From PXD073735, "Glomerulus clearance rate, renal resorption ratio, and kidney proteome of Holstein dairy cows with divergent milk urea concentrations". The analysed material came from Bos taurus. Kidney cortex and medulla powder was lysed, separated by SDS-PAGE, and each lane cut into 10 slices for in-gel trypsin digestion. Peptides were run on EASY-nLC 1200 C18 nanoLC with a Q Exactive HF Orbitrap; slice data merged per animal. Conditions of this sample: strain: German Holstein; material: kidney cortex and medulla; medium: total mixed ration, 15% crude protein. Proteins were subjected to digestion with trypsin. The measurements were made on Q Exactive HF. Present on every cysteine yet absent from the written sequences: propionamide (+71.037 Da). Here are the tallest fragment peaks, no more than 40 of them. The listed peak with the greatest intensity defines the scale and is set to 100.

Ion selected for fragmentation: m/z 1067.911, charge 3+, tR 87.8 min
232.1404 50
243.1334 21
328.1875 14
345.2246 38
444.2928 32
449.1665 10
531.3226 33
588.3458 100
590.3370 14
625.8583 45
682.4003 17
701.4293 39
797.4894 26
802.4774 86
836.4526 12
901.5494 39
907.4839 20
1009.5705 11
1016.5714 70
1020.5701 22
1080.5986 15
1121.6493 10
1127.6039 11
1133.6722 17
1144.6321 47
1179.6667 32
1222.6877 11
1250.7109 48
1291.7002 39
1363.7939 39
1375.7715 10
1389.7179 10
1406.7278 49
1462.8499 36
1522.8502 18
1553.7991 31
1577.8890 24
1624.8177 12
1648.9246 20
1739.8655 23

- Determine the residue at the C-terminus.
  R = arginine.

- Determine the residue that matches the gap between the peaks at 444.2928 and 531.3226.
  Observed 87.0298, residue mass 87.0320, matched to serine (S).

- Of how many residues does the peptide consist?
  30 residues.

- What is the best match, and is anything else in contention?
  ELLTAIRPDAVALVDAFDFQDVTLGSVLGR (99%)

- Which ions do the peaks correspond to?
  y2 = 232.1404; b2 = 243.1334; internal LVD = 328.1875; y3 = 345.2246; y4 = 444.2928; internal DAFD = 449.1665; y5 = 531.3226; y6 = 588.3458; b11²⁺ = 590.3370; b12²⁺ = 625.8583; b13²⁺ = 682.4003; y7 = 701.4293; b7 = 797.4894; y8 = 802.4774; y9 = 901.5494; b9 = 1009.5705; y10 = 1016.5714; b10 = 1080.5986; y11-NH3 = 1127.6039; y11 = 1144.6321; b11 = 1179.6667; b12 = 1250.7109; y12 = 1291.7002; b13 = 1363.7939; y13 = 1406.7278; b14 = 1462.8499; y14 = 1553.7991; b15 = 1577.8890; y15 = 1624.8177; b16 = 1648.9246; y16 = 1739.8655

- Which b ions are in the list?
  b2, b7, b9, b10, b11, b12, b13, b14, b15 and b16.

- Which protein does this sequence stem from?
  Peroxisomal acyl-coenzyme A oxidase 1 (ACOX1, Q3SZP5), residues 594 to 623.

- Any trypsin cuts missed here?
  None.